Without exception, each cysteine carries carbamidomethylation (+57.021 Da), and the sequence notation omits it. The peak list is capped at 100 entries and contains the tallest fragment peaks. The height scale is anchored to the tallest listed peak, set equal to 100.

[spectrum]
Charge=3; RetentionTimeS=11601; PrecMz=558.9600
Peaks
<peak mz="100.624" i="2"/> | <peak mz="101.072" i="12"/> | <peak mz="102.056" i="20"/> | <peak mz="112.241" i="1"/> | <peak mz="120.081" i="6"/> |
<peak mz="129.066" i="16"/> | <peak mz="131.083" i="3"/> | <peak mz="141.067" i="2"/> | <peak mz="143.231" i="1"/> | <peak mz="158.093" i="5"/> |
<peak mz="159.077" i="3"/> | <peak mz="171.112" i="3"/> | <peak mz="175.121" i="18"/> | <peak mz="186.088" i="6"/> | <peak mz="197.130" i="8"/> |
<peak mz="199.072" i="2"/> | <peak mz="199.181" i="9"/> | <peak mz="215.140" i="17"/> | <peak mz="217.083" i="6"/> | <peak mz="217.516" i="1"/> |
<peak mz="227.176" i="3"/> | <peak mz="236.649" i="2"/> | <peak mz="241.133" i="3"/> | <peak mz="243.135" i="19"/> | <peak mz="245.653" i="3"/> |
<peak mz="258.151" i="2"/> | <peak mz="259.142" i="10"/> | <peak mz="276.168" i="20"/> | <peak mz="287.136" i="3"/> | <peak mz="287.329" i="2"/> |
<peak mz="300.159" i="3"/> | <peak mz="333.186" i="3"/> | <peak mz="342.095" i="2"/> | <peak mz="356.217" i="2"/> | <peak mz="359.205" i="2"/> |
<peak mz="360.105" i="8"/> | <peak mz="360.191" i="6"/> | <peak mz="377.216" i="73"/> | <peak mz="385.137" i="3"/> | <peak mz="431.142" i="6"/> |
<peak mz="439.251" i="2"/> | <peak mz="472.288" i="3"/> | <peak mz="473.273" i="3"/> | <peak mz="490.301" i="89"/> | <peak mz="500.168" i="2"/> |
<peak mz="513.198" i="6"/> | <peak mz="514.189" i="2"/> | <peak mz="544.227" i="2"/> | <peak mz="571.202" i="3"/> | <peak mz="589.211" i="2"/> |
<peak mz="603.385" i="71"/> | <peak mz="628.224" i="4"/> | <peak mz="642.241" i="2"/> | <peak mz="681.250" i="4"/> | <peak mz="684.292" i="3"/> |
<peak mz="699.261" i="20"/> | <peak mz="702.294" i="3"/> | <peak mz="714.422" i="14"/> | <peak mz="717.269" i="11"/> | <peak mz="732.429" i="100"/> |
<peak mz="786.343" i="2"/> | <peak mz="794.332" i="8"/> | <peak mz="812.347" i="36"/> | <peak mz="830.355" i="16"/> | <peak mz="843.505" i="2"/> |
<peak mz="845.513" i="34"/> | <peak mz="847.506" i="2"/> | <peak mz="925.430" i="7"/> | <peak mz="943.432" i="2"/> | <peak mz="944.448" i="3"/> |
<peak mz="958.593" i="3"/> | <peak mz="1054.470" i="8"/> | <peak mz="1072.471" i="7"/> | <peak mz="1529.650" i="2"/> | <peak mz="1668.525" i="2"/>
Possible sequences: {"GAGTN[Deamidated]EDALIEILTTR": "high"}
Monoisotopic mass: 1673.8472 Da; Share of listed intensity explained: 90%; Taxon: Homo sapiens; Order not shown by the fragments: G1-A2, N5-A8
Assigned peaks: 101.072 is a2 | 102.056 is imm E | 129.066 is b2 | 131.083 is GT-CO internal | 141.067 is GT-H2O internal | 158.093 is a3 | 159.077 is GT internal | 175.121 is y1 | 186.088 is b3 | 197.130 is LT-H2O internal | 199.072 is TN[Deamidated]-H2O internal | 199.181 is LI-CO internal | 215.140 is LT internal | 217.083 is TN[Deamidated] internal | 227.176 is LI internal | 236.649 is y4-H2O²⁺ | 243.135 is IE internal | 245.653 is y4²⁺ | 259.142 is y2-NH3 | 276.168 is y2 | 287.136 is b4 | 300.159 is DAL internal | 342.095 is N[Deamidated]ED-H2O internal | 356.217 is LIE internal | 359.205 is y3-H2O | 360.105 is N[Deamidated]ED internal | 360.191 is y3-NH3 | 377.216 is y3 | 385.137 is b5-NH3 | 431.142 is N[Deamidated]EDA internal | 472.288 is y4-H2O | 473.273 is y4-NH3 | 490.301 is y4 | 513.198 is b6-H2O | 603.385 is y5 | 628.224 is b7-H2O | 699.261 is b8-H2O | 714.422 is y6-H2O | 717.269 is b8 | 732.429 is y6 | 812.347 is b9-H2O | 830.355 is b9 | 845.513 is y7 | 925.430 is b10-H2O | 958.593 is y8 | 1054.470 is b11-H2O

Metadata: Material from Homo sapiens was analysed. The sample: strain: HMEC; material: cell line. For digestion, trypsin was used. The peptide ions were fragmented by HCD.